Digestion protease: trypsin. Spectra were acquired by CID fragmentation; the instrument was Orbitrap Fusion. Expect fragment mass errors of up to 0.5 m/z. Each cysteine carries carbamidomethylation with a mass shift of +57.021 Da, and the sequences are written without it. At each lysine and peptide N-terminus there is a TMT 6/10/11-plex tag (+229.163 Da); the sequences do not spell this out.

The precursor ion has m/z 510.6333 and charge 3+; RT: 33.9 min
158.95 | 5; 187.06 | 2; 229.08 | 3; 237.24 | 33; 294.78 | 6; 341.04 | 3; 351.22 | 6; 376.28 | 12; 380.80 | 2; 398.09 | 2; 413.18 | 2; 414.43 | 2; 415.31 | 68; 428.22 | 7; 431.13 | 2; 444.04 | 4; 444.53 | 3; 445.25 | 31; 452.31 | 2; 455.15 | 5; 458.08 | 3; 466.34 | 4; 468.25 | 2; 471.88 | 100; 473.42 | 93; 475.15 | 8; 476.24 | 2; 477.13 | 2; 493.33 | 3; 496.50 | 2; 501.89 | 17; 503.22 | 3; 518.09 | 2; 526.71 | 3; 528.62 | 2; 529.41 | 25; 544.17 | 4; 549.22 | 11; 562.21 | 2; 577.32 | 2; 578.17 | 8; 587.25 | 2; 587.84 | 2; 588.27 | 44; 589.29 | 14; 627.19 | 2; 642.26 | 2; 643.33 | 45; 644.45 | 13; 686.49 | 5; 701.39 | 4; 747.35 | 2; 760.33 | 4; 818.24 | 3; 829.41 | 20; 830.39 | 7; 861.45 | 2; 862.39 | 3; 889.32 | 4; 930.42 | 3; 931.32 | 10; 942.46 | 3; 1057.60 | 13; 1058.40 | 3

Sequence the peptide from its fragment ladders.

Precursor record: m/z 510.6333 | charge 3+ | neutral mass 1528.878 Da.

y ladder from the C-terminus, baseline water + proton = 19.018:
y1 376.28: +357.26 = K(+229.16)
y2 473.42: +97.14 = P
y3 588.27: +114.85 = D
y4 701.39: +113.12 = L/I
From the last y ion to the intact peptide (MH+): 828.50 = a gap of unknown composition

From a start of one proton (1.007), the b ions read from the N-terminal end:
b? 544.17: +543.16 = a gap that fits Q + W, after taking off the terminal +229.16 (order open)
b? 643.33: +99.16 = V
b? 829.41: +186.08 = W
b? 942.46: +113.05 = L/I
MH+ - H2O - last b ion: 569.41 = a gap of unknown composition

So far the sequence reads <543.16>VWLDPK, with masses in place of the unread parts. Leu and Ile weigh the same, so both are written L.

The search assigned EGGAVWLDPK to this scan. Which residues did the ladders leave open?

Gap 543.16 -> (tmt)-EGGA (543.286)
Whole peptide: calculated 1528.866 Da, measured 1528.878.

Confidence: near certain, 99%
Peak identities:
- 237.24: y2^2 or b3^2
- 294.78: y3^2
- 351.22: y4^2
- 376.28: y1
- 415.31: b6^2
- 445.25: a3
- 471.88: b7^2
- 473.42: y2
- 529.41: y7^2 or b8^2
- 544.17: b4
- 549.22: y8-NH3^2 or y8-H2O^2
- 588.27: y3
- 589.29: y3 13C
- 643.33: b5
- 644.45: b5 13C
- 701.39: y4
- 829.41: b6
- 830.39: b6 13C
- 942.46: b7
- 1057.60: y7 or b8